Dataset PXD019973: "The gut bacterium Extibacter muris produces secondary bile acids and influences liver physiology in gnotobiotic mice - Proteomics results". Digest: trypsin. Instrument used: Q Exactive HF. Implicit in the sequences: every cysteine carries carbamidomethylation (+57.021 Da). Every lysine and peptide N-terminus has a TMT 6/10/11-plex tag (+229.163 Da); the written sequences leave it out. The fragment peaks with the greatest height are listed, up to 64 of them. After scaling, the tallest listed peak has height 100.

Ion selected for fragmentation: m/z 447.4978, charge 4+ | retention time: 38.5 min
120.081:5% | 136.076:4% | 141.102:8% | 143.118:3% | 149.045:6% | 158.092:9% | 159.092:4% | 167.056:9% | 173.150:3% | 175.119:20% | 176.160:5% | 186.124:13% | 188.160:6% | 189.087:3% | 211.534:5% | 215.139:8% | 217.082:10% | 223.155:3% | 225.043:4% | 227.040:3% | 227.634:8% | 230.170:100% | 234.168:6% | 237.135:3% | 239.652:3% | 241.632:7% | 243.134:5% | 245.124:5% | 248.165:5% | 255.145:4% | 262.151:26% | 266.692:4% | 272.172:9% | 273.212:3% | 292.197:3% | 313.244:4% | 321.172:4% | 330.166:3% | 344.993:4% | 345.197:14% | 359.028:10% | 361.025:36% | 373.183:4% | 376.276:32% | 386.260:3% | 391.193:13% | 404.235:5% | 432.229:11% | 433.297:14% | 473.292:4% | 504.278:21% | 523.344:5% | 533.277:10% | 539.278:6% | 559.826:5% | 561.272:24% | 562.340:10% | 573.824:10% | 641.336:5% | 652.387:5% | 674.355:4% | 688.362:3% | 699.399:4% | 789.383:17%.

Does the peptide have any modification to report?
No, nothing to report.

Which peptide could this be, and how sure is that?
DSELDKHLESR (0.99)

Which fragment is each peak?
- y1, 175.119
- y2, 262.151
- y3, 391.193
- y4, 504.278
- y5, 641.336
- y5++, 321.172
- b1, 345.197
- b2, 432.229
- b3, 561.272
- b4, 674.355
- b5, 789.383
- b6++, 573.824
- y1-NH3, 158.092
- y2-NH3, 245.124
- y3-H2O, 373.183
- a2, 404.235
- a3, 533.277
- int. SEL, 330.166
- whole tag, 230.170

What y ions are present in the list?
y1, y2, y3, y4 and y5.

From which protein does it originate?
Protein phosphatase 1B (Ppm1b, P36993), residues 309 to 319.